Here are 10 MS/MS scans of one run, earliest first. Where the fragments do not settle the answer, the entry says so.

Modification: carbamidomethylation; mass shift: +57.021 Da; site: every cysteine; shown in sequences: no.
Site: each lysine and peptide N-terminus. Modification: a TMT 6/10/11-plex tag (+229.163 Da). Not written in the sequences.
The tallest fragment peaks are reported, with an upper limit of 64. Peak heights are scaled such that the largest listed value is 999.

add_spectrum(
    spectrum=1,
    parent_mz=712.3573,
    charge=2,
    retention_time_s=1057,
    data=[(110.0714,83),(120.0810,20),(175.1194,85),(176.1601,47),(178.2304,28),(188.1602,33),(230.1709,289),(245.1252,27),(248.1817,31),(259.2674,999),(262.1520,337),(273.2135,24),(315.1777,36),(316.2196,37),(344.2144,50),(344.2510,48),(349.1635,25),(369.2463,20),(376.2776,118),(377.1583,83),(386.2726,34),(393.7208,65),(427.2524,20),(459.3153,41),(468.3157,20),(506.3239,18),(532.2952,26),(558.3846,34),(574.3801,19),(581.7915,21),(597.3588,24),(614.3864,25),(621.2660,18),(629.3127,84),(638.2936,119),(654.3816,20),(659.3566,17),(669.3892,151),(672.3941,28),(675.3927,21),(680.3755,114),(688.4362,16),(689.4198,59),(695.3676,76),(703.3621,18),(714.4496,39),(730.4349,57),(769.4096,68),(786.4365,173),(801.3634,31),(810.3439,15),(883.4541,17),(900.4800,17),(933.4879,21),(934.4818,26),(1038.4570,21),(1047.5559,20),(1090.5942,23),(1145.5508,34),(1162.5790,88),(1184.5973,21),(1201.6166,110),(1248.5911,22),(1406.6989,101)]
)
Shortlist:
1) RVEGN(+0.98)NFDSR (prob. 0.98)
Modifications: deamidation on N5
Species: Bacillus subtilis
Order taken from the database: V2-E3, G4-N5
Matched peaks: {"Imm-F": 120.0810, "y1": 175.1194, "whole tag": 230.1709, "y2-NH3": 245.1252, "y2": 262.1520, "b1": 386.2726, "b5++": 393.7208, "b2-NH3": 468.3157, "b8++": 581.7915, "b3-NH3": 597.3588, "b3": 614.3864, "y5-NH3": 621.2660, "y5": 638.2936, "b4-NH3": 654.3816, "precursor-H2O++": 703.3621, "b5-NH3": 769.4096, "b5": 786.4365, "y7": 810.3439, "b6-NH3": 883.4541, "b6": 900.4800, "y9": 1038.4570, "b7": 1047.5559, "b8-NH3": 1145.5508, "b8": 1162.5790}

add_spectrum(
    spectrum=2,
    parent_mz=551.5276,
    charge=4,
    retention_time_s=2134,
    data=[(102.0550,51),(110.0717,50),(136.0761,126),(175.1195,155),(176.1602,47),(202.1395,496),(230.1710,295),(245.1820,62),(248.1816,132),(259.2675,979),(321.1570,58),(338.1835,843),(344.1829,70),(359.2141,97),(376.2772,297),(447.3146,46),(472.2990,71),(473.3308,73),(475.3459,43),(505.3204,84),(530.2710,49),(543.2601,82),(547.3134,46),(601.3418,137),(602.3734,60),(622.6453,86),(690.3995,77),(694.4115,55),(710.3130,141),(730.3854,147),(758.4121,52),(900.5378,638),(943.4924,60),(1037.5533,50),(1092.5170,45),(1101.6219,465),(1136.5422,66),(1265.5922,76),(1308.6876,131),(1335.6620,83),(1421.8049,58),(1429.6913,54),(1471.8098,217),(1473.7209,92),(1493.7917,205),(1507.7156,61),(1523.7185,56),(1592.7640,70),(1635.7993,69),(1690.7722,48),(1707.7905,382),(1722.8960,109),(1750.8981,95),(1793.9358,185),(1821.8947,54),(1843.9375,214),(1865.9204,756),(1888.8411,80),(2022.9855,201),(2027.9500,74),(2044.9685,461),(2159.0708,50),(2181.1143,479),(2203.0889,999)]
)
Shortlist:
1) ELEETPKADQEDYR with a sodium ion in place of a proton (+21.982 Da) (unlocalised) (prob. 0.90)
Species: Bacillus subtilis
Matched peaks: {"Imm-E": 102.0550, "Imm-Y": 136.0761, "y1": 175.1195, "whole tag": 230.1710, "y2-NH3": 321.1570, "y2": 338.1835, "b1": 359.2141, "b2": 472.2990, "b3": 601.3418, "y5": 710.3130, "b4": 730.3854, "y10": 1473.7209, "b9": 1493.7917, "a11": 1722.8960, "b11": 1750.8981, "b12": 1865.9204, "precursor": 2203.0889}

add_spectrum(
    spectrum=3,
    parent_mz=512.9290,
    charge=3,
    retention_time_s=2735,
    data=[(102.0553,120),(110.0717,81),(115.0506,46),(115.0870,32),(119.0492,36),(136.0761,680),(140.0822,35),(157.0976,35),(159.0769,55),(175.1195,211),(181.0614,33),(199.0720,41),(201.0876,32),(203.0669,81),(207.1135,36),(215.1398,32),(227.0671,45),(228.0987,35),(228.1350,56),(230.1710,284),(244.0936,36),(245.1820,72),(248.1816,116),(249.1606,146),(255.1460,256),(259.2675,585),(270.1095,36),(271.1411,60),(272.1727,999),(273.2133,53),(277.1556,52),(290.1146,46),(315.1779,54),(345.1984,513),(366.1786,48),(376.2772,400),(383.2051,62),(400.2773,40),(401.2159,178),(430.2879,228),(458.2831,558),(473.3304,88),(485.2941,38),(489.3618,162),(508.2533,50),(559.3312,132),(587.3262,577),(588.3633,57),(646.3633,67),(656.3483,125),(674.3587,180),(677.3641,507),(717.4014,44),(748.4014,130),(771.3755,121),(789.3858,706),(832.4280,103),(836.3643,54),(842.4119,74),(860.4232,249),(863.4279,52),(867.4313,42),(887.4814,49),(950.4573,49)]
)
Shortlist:
1) DIESN(+0.98)AYLEPR (prob. 0.99)
Modifications: deamidation on N5
Order taken from the database: Y7-L8
Matched peaks: {"Imm-E": 102.0553, "Imm-Y": 136.0761, "y1": 175.1195, "SN(+0.98) internal": 203.0669, "whole tag": 230.1710, "YL-CO internal": 249.1606, "y2-NH3": 255.1460, "y2": 272.1727, "YL internal": 277.1556, "b1": 345.1984, "y3-H2O": 383.2051, "y3": 401.2159, "a2": 430.2879, "b2": 458.2831, "a3": 559.3312, "b3": 587.3262, "a4": 646.3633, "b4-H2O": 656.3483, "b4": 674.3587, "y5": 677.3641, "y6": 748.4014, "b5-H2O": 771.3755, "b5": 789.3858, "a6": 832.4280, "b6-H2O": 842.4119, "b6": 860.4232, "y7": 863.4279, "y8": 950.4573}

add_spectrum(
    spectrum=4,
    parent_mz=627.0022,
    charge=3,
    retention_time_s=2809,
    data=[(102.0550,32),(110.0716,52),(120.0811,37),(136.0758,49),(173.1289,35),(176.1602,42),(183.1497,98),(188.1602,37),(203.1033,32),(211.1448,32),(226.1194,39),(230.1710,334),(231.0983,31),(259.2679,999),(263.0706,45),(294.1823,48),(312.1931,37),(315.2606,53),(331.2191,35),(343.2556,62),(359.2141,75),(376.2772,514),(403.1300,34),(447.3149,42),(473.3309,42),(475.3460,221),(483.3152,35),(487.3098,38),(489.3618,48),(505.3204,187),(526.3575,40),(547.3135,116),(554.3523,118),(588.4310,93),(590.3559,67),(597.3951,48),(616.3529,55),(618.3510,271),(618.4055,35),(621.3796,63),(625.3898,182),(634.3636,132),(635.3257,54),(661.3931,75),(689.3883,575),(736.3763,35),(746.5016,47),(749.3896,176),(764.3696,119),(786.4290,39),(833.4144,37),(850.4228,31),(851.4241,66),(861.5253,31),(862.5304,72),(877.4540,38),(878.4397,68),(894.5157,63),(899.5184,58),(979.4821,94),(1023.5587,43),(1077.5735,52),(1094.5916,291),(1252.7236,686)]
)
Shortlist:
1) IM(+15.99)GAAPITEDEEK picked at isotope +1 (prob. 0.99)
Modifications: oxidation on M2
Species: Bacillus subtilis
Order taken from the database: M2-G3, P6-I7
Matched peaks: {"Imm-E": 102.0550, "whole tag": 230.1710, "PIT-H2O internal": 294.1823, "PIT internal": 312.1931, "a1": 315.2606, "b1": 343.2556, "y1": 376.2772, "b3-CH4SO": 483.3152, "y2-H2O": 487.3098, "y2": 505.3204, "b3": 547.3135, "b4-CH4SO": 554.3523, "a4": 590.3559, "y3-H2O": 616.3529, "b4": 618.3510, "b5-CH4SO": 625.3898, "y3": 634.3636, "a5": 661.3931, "b5": 689.3883, "y4": 749.3896, "y5": 878.4397, "b7": 899.5184, "y6": 979.4821}

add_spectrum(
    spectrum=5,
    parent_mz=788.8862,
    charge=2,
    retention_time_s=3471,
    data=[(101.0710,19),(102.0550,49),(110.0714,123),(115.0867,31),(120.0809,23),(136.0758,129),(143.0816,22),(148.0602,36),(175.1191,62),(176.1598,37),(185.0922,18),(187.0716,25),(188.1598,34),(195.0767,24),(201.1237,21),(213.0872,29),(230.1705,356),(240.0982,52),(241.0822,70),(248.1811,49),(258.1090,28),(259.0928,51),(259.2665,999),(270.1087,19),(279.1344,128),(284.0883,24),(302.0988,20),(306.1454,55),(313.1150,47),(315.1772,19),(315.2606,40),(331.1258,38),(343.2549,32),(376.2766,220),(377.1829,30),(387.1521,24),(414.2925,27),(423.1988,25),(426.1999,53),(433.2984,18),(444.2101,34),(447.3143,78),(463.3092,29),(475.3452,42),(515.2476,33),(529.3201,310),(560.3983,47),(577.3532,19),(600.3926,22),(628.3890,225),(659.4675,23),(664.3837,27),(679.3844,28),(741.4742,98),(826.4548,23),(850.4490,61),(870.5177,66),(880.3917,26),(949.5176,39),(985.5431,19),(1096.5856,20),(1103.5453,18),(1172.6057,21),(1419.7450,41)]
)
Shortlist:
1) LADVIEDGEQEE picked at isotope +1 (prob. 0.99)
Modifications: only the fixed ones
Species: Bacillus subtilis
Order taken from the database: G8-E11
Matched peaks: {"Imm-Q": 101.0710, "Imm-E": 102.0550, "y1": 148.0602, "whole tag": 230.1705, "y2-H2O": 259.0928, "EDG-H2O internal": 284.0883, "EDG internal": 302.0988, "a1": 315.2606, "b1": 343.2549, "y3-H2O": 387.1521, "b2": 414.2925, "b3": 529.3201, "a4": 600.3926, "b4": 628.3890, "b5": 741.4742, "b6": 870.5177, "b7": 985.5431}

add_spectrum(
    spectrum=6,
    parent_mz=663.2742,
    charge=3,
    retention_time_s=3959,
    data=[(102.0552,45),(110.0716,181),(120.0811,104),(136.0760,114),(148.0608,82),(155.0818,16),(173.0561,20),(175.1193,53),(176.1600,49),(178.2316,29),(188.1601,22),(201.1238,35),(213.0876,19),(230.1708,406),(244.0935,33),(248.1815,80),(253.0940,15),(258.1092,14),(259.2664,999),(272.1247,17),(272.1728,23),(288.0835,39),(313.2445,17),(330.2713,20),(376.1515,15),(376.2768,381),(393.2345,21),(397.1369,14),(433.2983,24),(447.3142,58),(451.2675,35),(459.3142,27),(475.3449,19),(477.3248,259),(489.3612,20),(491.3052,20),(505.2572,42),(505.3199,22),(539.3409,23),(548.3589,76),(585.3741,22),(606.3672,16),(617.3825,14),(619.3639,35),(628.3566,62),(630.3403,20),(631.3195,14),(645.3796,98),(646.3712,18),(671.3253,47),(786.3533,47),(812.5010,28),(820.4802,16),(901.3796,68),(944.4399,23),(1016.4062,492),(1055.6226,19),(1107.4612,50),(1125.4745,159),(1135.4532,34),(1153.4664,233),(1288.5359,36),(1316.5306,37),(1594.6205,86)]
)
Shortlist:
1) YYDDDDHYYDFVE (prob. 0.99)
Modifications: only the fixed ones
Species: Bacillus subtilis
Order taken from the database: Y2-D3, Y9-D10, F11-V12
Matched peaks: {"Imm-E": 102.0552, "Imm-H": 110.0716, "Imm-F": 120.0811, "Imm-Y": 136.0760, "y1": 148.0608, "whole tag": 230.1708, "b1": 393.2345, "b3": 671.3253, "b4": 786.3533, "b5": 901.3796, "b6": 1016.4062, "a7": 1125.4745, "b7-H2O": 1135.4532, "b7": 1153.4664, "a8": 1288.5359, "b8": 1316.5306, "b10": 1594.6205}

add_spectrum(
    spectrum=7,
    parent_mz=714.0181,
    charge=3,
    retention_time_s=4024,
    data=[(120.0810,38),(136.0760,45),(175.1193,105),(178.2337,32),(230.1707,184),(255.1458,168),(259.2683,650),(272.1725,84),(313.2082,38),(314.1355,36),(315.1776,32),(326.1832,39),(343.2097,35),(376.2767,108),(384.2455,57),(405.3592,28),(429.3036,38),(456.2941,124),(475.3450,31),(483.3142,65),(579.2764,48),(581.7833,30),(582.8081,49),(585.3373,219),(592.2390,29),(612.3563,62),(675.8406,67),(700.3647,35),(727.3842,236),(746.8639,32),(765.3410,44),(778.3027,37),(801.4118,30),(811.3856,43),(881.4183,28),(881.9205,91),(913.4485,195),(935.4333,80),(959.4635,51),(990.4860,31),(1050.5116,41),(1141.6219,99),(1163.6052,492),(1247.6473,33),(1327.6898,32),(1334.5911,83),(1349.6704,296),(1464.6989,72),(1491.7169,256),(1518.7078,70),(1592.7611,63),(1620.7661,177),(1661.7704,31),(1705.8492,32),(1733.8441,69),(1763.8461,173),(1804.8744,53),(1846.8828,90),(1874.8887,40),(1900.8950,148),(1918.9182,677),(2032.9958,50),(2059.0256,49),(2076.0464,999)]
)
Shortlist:
1) M(+15.99)AVEDADLNITDEIAPR with a sodium ion in place of a proton (+21.982 Da) (unlocalised) (prob. 0.90)
Species: Bacillus subtilis
Matched peaks: {"y1": 175.1193, "whole tag": 230.1707, "y2-NH3": 255.1458, "y2": 272.1725, "y3-NH3": 326.1832, "y3": 343.2097, "b2-CH4SO": 384.2455, "y4": 456.2941, "b3-CH4SO": 483.3142, "y5": 585.3373, "b4-CH4SO": 612.3563, "y6": 700.3647, "b5-CH4SO": 727.3842, "y7": 801.4118, "b7-CH4SO": 935.4333, "y10": 1141.6219, "y12": 1349.6704, "y13": 1464.6989, "b12-CH4SO": 1491.7169, "b13-CH4SO": 1620.7661, "b14-CH4SO": 1733.8441, "y16": 1763.8461, "b15-CH4SO": 1804.8744}

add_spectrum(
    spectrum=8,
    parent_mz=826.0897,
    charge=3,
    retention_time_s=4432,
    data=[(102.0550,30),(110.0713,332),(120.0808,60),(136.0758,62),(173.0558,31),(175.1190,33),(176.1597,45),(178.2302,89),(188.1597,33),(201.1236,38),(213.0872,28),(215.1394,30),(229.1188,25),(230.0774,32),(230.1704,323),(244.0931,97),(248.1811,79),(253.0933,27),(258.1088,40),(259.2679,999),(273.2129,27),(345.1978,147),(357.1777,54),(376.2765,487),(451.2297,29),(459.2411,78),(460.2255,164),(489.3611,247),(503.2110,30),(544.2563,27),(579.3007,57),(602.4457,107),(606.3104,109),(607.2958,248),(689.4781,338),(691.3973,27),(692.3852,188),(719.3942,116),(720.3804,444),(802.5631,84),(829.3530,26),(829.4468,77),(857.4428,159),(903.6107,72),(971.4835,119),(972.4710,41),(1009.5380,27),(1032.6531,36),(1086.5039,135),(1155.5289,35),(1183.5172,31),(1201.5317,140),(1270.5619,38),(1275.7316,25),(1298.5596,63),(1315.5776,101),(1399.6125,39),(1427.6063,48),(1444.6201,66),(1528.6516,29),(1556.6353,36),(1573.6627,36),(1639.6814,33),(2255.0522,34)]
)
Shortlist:
1) N(+0.98)DFLHNDN(+0.98)NEETISLIK (prob. 0.90)
Modifications: deamidation on N1 and deamidation on N8
Species: Bacillus subtilis
Order taken from the database: none
Matched peaks: {"Imm-E": 102.0550, "Imm-H": 110.0713, "Imm-F": 120.0808, "IS internal": 201.1236, "TI internal": 215.1394, "ND internal": 230.0774, "whole tag": 230.1704, "NE internal": 244.0931, "b1": 345.1978, "y1": 376.2765, "b2": 460.2255, "y2": 489.3611, "a3": 579.3007, "y3": 602.4457, "b3": 607.2958, "y4": 689.4781, "a4": 692.3852, "b4": 720.3804, "y5": 802.5631, "b12-NH3++": 829.3530, "a5": 829.4468, "b5": 857.4428, "y6": 903.6107, "b6": 971.4835, "y7": 1032.6531, "b7": 1086.5039, "b8-H2O": 1183.5172, "b8": 1201.5317, "y9": 1275.7316, "b9-NH3": 1298.5596, "b9": 1315.5776, "b10-NH3": 1427.6063, "b10": 1444.6201, "b11-NH3": 1556.6353, "b11": 1573.6627}

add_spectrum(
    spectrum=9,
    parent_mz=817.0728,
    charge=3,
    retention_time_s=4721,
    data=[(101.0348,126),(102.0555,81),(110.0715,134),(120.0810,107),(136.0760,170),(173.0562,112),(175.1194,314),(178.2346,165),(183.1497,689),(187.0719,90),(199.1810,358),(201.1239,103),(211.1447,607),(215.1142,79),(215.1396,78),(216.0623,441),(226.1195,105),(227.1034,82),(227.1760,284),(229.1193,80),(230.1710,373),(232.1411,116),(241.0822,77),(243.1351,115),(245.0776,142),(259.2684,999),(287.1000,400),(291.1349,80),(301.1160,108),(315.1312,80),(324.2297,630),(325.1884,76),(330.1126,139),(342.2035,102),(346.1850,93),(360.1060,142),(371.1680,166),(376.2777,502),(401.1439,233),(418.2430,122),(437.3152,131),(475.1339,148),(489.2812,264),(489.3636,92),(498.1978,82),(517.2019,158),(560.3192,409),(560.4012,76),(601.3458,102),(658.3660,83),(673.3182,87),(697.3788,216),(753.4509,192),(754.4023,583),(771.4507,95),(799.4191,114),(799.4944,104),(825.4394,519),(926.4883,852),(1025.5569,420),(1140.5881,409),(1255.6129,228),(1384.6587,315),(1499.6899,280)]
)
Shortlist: unassigned

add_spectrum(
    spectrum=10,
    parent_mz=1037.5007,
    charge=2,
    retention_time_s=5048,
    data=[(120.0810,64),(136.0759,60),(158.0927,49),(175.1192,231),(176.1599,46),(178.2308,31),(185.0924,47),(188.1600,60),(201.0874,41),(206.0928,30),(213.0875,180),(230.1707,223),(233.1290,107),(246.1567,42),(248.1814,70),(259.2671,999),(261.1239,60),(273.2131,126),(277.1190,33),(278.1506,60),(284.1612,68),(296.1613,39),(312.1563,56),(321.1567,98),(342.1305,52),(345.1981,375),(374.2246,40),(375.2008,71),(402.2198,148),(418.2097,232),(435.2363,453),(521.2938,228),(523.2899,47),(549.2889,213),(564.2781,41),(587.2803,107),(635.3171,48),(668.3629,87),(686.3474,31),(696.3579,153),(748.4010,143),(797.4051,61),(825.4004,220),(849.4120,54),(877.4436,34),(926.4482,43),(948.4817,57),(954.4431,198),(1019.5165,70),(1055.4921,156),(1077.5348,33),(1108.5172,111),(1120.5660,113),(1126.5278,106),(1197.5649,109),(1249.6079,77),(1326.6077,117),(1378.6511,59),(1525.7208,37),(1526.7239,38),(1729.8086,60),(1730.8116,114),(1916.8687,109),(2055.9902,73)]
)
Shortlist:
1) DGFFEETAAEIAEPYR (prob. 0.99)
Modifications: only the fixed ones
Species: Bacillus subtilis
Order taken from the database: P14-Y15
Matched peaks: {"Imm-F": 120.0810, "Imm-Y": 136.0759, "y1-NH3": 158.0927, "y1": 175.1192, "AE internal": 201.0874, "whole tag": 230.1707, "PY-CO internal": 233.1290, "PY internal": 261.1239, "FE internal": 277.1190, "y2-NH3": 321.1567, "b1": 345.1981, "a2": 374.2246, "b2": 402.2198, "y3-NH3": 418.2097, "y3": 435.2363, "a3": 521.2938, "b3": 549.2889, "y4": 564.2781, "y5": 635.3171, "a4": 668.3629, "b4": 696.3579, "y6": 748.4010, "a5": 797.4051, "b5": 825.4004, "y7": 877.4436, "a6": 926.4482, "y8": 948.4817, "b6": 954.4431, "y9": 1019.5165, "b7": 1055.4921, "b8-H2O": 1108.5172, "y10": 1120.5660, "b8": 1126.5278, "b9": 1197.5649, "y11": 1249.6079, "b10": 1326.6077, "y12": 1378.6511, "y13": 1525.7208, "y13 isotope": 1526.7239, "y15": 1729.8086, "y15 isotope": 1730.8116}

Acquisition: The sample analysed here came from Bacillus subtilis PY79. Conditions of this sample: strain: PY79; material: mature spores; extract: high pH reversed-phase peptide fraction; fraction: 1. Digestion enzyme: trypsin. Instrument for these spectra: Orbitrap Fusion.